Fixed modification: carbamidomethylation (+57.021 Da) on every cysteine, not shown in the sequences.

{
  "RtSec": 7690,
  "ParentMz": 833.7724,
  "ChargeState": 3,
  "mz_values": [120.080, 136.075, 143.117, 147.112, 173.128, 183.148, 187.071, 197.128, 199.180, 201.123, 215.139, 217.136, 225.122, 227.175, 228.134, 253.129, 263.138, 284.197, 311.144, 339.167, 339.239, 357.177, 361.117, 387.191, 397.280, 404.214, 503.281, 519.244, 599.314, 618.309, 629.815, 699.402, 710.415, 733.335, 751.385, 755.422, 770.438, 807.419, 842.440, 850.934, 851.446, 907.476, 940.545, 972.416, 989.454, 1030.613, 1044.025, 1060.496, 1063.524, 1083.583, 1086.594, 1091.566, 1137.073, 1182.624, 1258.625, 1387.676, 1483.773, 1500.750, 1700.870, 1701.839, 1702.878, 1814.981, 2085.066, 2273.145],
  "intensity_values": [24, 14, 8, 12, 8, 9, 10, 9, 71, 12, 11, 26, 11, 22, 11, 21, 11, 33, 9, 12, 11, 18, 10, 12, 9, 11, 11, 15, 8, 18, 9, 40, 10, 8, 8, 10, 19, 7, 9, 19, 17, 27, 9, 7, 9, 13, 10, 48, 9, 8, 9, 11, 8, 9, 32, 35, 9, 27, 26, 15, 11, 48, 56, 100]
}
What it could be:
  ILGMGDVLSLIEK[Butyryl]AQQDVDQEK (0.30)
  something else (0.70)
Precursor neutral mass: 2498.295 Da
Explained peaks:
- y1, 147.112
- y3, 404.214
- y4, 519.244
- y5, 618.309
- y6, 733.335
- y8, 989.454
- y9, 1060.496
- y10, 1258.625
- y10²⁺, 629.815
- y11, 1387.676
- y12, 1500.750
- y13²⁺, 807.419
- y14, 1700.870
- y14²⁺, 850.934
- y15²⁺, 907.476
- y18, 2085.066
- y20, 2273.145
- y20²⁺, 1137.073
- b2, 227.175
- b3, 284.197
- y3-NH3, 387.191
- y8-NH3, 972.416
- a2, 199.180
- internal LS-CO, 173.128
- internal LS, 201.123
- internal GMGD, 361.117

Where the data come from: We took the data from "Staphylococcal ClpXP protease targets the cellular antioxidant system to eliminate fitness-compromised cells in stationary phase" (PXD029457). This one is from Staphylococcus aureus. The digestion used trypsin. The spectra were recorded on Orbitrap Fusion Lumos.